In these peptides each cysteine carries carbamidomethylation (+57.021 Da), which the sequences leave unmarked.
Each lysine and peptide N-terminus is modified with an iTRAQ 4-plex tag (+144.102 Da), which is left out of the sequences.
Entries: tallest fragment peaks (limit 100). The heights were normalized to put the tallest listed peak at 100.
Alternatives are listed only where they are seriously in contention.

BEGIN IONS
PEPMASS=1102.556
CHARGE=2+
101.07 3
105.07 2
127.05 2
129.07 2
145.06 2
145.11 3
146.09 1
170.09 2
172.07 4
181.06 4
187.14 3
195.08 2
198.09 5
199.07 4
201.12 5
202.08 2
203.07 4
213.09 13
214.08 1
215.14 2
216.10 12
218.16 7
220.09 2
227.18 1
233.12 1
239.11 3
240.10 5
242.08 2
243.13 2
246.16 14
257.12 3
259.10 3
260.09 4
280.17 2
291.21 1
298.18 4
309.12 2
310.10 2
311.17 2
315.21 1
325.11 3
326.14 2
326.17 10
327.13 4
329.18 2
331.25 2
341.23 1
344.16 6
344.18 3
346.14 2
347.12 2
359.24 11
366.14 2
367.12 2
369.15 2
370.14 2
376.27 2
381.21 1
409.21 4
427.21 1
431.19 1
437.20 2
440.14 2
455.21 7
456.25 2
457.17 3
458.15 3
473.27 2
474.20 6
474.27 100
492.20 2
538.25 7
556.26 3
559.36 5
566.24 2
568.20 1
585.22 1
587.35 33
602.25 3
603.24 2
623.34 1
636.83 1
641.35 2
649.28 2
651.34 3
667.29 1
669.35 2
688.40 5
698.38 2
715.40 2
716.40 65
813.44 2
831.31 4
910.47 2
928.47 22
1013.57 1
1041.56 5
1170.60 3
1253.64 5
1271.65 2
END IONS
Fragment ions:
m/z 101.07: Imm-Q
m/z 127.05: SG-H2O internal
m/z 145.06: SG internal
m/z 145.11: cleaved tag
m/z 172.07: GN internal
m/z 187.14: TL-CO internal
m/z 198.09: SQ-H2O internal
m/z 201.12: LS internal
m/z 202.08: y2-H2O
m/z 203.07: y2-NH3
m/z 213.09: PD internal
m/z 215.14: TL internal
m/z 216.10: SQ internal
m/z 218.16: a1
m/z 220.09: y2
m/z 227.18: LL internal
m/z 243.13: IE internal
m/z 246.16: b1
m/z 257.12: QQ internal
m/z 259.10: y3-H2O
m/z 260.09: y3-NH3
m/z 311.17: LSQ-H2O internal
m/z 326.14: SQQ-H2O internal
m/z 326.17: PDI internal
m/z 329.18: LSQ internal
m/z 331.25: a2
m/z 341.23: b2-H2O
m/z 344.16: SQQ internal
m/z 344.18: IET internal
m/z 346.14: y4-H2O
m/z 347.12: y4-NH3
m/z 359.24: b2
m/z 431.19: SQQS internal
m/z 455.21: DIEP internal
m/z 456.25: b3-H2O
m/z 474.27: b3
m/z 492.20: y5
m/z 556.26: PDIET internal
m/z 559.36: a4
m/z 587.35: b4
m/z 602.25: y6-H2O
m/z 603.24: y6-NH3
m/z 669.35: PDIETL internal
m/z 688.40: a5
m/z 698.38: b5-H2O
m/z 716.40: b5
m/z 813.44: b6
m/z 910.47: b7-H2O
m/z 928.47: b7
m/z 1013.57: a8
m/z 1041.56: b8
m/z 1170.60: b9
m/z 1253.64: b10-H2O
m/z 1271.65: b10
Rank 1: TIDIEPDIETLLSQQSGNS
Confidence: 0.99
PTMs: only the fixed ones; Chemical formula: C90[13C]3H154N23[15N]O37; Calculated mass: 2203.0978 Da; Bond coverage: 12 of 18; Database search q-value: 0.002; Observed mass: 2203.097 Da; Order taken from the database: L11-Q14, Q15-G17, N18-S19

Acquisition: The sample comes from Mus musculus. Sample conditions: material: sperm; itraq mix: Cmtm4 knockout and wild type. Enzyme used for proteolysis: trypsin. For these measurements the instrument was Q Exactive.